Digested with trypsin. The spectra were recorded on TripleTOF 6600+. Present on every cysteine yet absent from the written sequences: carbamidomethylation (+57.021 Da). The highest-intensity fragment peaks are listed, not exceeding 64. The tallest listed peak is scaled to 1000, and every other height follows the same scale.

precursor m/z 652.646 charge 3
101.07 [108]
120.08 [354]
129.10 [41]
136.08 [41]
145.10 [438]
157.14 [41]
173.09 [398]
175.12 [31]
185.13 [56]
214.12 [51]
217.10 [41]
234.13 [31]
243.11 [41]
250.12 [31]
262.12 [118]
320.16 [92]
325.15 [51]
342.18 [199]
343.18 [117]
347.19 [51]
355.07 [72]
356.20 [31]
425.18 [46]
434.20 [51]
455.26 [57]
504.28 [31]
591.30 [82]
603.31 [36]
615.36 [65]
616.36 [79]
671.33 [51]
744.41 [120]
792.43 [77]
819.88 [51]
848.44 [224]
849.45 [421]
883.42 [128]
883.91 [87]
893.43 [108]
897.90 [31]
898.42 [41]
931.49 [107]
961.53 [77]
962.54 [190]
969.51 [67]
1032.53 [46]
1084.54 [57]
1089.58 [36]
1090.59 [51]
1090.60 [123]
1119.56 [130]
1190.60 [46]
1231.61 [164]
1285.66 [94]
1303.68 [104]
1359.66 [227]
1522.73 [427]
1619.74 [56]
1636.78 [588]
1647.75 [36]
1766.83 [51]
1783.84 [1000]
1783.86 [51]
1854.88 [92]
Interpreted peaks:
347.19	y3 +AEK
969.51	y8
1084.54	y9 +D
1231.61	y10 +F
1359.66	y11 +Q
1522.73	y12 +Y
1636.78	y13 +N
1783.84	y14 +F
1854.88	y15 +A
173.09	b2 +TA
320.16	b3 +F
434.20	b4 +N
129.10	y1-18
671.33	y11-18^2
1619.74	y13-17
1766.83	y14-17
883.42	y14-18^2
883.91	y14-17^2
145.10	a2
262.12	internal FN
425.18	internal FNY
101.07	Imm-Q
120.08	Imm-F
136.08	Imm-Y
Hits:
- TAFNYQFDSIREHAEK | 99%
PTMs: none
Chemical formula: C87H126N24O28
Theoretical neutral mass: 1954.9173 Da
Cleavages seen: 9 of 15
Neutral mass: 1954.916 Da
Order not shown by the fragments: S9-H13, A14-K16
Looks chimeric with: VNQIGSLSESIR, charge 2, m/z 651.85; its peaks: y1 175.12, b2 214.12, b3 342.18, b4 455.26, y4 504.28, y8 848.44, y9 961.53, y10 1089.58